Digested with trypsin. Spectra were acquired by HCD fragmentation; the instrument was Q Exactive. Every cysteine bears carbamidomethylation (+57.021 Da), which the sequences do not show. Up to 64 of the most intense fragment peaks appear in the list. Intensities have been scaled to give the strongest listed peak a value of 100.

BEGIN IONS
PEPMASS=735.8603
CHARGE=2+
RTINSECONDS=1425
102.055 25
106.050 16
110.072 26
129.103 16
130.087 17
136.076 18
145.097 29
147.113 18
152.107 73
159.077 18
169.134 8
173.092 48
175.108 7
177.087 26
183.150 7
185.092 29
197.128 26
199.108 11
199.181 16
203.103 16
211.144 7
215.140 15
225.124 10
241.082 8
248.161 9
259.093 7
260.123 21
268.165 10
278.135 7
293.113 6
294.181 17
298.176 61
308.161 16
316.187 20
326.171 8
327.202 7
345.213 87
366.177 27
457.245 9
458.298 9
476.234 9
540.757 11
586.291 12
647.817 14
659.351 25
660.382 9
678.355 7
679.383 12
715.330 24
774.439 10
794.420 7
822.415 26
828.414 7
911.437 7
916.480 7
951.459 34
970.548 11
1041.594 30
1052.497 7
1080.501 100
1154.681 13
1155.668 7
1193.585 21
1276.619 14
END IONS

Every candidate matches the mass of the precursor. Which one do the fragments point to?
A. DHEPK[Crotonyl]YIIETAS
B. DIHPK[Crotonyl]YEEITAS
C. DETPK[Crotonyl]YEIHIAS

DIHPK[Crotonyl]YEEITAS, option B. b and y ion matches: 8 for A, 12 for B and 4 for C.

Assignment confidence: very likely, 90%
Fragment assignments:
m/z 102.055: imm E
m/z 106.050: y1
m/z 110.072: imm H
m/z 136.076: imm Y
m/z 159.077: y2-H2O
m/z 177.087: y2
m/z 260.123: y3-H2O
m/z 278.135: y3
m/z 366.177: b3
m/z 457.245: int PK[Crotonyl]Y
m/z 476.234: b7^2
m/z 540.757: b8^2
m/z 586.291: int PK[Crotonyl]YE
m/z 647.817: b10^2
m/z 659.351: b5
m/z 715.330: int PK[Crotonyl]YEE
m/z 794.420: a6
m/z 822.415: b6
m/z 828.414: int PK[Crotonyl]YEEI
m/z 951.459: b7
m/z 1080.501: b8
m/z 1193.585: b9
m/z 1276.619: b10-H2O